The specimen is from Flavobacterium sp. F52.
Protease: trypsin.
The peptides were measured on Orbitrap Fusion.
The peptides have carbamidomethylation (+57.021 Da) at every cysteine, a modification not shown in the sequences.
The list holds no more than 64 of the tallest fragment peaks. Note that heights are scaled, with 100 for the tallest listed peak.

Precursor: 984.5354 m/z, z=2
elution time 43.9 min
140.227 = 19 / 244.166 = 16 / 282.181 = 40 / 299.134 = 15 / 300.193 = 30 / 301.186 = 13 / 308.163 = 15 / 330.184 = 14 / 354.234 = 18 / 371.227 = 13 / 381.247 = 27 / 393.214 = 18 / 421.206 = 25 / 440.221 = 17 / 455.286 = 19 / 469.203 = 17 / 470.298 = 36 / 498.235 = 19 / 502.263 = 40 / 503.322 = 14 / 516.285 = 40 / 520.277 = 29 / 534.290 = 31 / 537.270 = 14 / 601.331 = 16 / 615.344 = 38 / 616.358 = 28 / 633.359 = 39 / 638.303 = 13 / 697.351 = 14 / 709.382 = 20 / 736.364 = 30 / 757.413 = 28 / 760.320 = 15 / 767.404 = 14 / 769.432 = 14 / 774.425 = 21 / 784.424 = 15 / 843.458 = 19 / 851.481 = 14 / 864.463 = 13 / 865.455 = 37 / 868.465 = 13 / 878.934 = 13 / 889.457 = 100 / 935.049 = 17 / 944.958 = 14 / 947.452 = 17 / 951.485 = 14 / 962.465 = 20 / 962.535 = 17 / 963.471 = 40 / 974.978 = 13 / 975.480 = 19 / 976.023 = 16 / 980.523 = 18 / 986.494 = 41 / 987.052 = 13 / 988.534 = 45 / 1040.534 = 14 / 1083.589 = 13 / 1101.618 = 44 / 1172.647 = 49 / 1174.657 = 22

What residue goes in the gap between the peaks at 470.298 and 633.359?
The two peaks differ by 163.061; this matches tyrosine (Y), residue mass 163.063.

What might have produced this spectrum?
VISVAYYALVDASNLEIK
Assignment confidence: 0.99

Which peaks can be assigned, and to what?
282.181: b3-H2O
300.193: b3
371.227: y3-H2O
381.247: b4-H2O
421.206: int SVAY
470.298: b5
615.344: b6-H2O
616.358: y5
633.359: b6
757.413: y7-NH3
774.425: y7
889.457: y8
962.535: b9-H2O
976.023: p-NH3 2+
988.534: y9
1083.589: y10-H2O
1101.618: y10
1172.647: y11

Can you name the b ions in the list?
b3, b5 and b6.